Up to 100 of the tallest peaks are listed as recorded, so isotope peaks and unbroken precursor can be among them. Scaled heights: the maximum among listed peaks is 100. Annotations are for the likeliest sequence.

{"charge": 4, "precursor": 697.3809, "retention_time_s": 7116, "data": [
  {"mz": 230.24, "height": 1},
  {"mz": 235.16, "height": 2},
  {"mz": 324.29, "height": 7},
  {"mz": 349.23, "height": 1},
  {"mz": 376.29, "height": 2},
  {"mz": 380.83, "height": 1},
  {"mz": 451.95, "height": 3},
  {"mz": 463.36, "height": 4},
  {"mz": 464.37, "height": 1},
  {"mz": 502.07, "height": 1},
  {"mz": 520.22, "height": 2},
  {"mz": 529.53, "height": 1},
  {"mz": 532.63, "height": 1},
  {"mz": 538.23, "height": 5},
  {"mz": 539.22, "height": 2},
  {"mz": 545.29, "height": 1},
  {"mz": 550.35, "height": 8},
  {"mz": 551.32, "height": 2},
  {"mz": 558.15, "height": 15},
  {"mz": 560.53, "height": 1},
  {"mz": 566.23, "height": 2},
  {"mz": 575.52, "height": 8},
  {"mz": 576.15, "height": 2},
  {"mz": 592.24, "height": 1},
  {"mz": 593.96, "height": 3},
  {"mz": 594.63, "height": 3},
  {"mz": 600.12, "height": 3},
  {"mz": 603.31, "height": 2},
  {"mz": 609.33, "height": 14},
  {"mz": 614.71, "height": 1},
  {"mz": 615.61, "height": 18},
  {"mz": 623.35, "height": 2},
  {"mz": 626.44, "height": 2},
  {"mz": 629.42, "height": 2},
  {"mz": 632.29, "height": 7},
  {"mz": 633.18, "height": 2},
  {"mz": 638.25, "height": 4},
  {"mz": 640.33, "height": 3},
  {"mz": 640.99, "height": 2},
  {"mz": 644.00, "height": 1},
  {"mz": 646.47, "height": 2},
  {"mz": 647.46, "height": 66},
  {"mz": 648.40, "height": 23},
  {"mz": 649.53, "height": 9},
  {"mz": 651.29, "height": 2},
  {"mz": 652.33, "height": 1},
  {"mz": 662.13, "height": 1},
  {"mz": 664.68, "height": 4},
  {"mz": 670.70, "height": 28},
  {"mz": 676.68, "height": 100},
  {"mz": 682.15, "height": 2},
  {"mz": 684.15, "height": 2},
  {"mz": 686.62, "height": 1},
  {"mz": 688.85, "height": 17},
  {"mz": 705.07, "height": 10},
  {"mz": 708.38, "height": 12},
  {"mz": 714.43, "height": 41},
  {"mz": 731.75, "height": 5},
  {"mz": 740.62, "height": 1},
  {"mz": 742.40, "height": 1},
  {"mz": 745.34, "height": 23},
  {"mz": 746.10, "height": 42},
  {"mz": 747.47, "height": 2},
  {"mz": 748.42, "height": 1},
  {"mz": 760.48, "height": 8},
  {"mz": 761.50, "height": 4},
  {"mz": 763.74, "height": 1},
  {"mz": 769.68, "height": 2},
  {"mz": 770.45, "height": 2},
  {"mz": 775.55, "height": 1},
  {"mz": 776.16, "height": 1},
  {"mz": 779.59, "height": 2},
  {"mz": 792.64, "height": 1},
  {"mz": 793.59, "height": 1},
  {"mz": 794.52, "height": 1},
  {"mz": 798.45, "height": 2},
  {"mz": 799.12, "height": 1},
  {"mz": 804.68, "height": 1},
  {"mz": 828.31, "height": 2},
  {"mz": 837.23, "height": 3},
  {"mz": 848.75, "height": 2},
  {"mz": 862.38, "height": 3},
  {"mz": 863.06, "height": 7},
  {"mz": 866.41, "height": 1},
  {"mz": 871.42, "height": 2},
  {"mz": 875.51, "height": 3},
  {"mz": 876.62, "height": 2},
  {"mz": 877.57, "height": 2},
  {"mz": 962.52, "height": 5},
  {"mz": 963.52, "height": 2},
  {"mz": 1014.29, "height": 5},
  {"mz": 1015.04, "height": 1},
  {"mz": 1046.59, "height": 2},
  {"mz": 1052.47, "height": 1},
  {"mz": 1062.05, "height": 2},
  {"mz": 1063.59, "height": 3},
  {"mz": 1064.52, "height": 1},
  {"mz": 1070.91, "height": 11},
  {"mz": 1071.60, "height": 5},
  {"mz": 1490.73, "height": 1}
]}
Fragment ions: 376.29 [y1+ +K(tmt)]; 463.36 [y2+ +S]; 550.35 [y3+ +S]; 647.46 [y4+ +P]; 324.29 [y4++]; 760.48 [y5+ +L]; 875.51 [y6+ +D]; 962.52 [y7+ +S]; 1063.59 [y8+ +T]; 837.23 [y13++]; 451.95 [b3++ +(tmt)-WEK(tmt)]; 558.15 [b5++ +PD]; 615.61 [b6++ +D]; 688.85 [b7++ +F]; 745.34 [b8++ +I]; 862.38 [b10++ +PH]; 609.33 [b11+++ +T]; 1014.29 [b13++ +SD]; 676.68 [b13+++]; 1070.91 [b14++ +L]; 714.43 [b14+++]; 629.42 [y4-H2O+]; 640.33 [y10-H2O++]; 670.70 [b13-H2O+++ or b13-NH3+++]; 708.38 [b14-H2O+++ or b14-NH3+++]; 464.37 [y2+ isotope]; 551.32 [y3+ isotope]; 648.40 [y4+ isotope]; 761.50 [y5+ isotope]; 963.52 [y7+ isotope]; 1064.52 [y8+ isotope]
Putative IDs:
* (tmt)-WEK(tmt)PDDFIPHTSDLPSSK(tmt) (99%)
Formula: C119[13C]12H199N26[15N]3O37 | Calculated monoisotopic mass: 2785.4895 Da | Matched intensity: 69% | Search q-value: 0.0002 | Protein's organism: Homo sapiens

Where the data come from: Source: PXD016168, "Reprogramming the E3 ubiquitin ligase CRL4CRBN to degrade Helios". The biological source of the sample is Homo sapiens. Sample conditions: run type: fraction series; strain: Jurkat; material: cells; health: T-cell acute lymphoblastic leukemia cell line; time: 4 hours; tmt channels: vehicle (DMSO) x3, ALV1 1 µM, ALV2 1 µM; fraction: 1. Protease used: trypsin. Recorded with CID fragmentation (instrument: Orbitrap Fusion Lumos). The fragment scans are low resolution (about ±0.5 m/z).